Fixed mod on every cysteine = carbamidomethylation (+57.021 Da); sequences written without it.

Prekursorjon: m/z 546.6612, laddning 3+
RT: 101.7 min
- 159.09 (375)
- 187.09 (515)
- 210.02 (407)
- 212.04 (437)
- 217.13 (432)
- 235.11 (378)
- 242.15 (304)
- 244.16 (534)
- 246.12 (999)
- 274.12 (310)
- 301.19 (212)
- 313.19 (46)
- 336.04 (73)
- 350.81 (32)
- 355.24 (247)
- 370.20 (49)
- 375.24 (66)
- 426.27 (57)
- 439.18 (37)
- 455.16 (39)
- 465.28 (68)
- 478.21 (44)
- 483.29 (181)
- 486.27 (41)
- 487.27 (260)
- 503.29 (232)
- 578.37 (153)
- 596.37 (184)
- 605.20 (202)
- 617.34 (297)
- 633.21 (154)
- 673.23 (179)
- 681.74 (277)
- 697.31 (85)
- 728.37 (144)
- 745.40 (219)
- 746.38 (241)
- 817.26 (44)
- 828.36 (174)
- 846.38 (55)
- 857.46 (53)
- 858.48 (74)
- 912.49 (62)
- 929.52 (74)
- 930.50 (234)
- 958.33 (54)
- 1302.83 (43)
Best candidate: QILQIIALQNQVTR
Match confidence: almost certain, 99%
PTMs: none
Calculated mass: 1636.9624 Da
Mass error: -0.4 ppm
Cleavages seen: 10 of 13
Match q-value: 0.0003
Source protein: Leucine-rich repeat-containing protein DDB_G0290503 isoform X1 (LOC106569441, A0ABM3CUI0)
Taxon: Salmo salar
Fragment assignments: 242.15 b2, 617.34 y5, 355.24 b3, 503.29 y4, 745.40 y6, 596.37 b5, 483.29 b4, 578.37 b5-18, 728.37 y6-17, 858.48 y7, 929.52 y8, 465.28 b4-18, 375.24 y3, 912.49 y8-17, 426.27 int QIIA, 313.19 int ALQ, 486.27 y4-17

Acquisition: Organism of origin: Salmo salar. Protein cleavage by trypsin. Acquired on Q Exactive.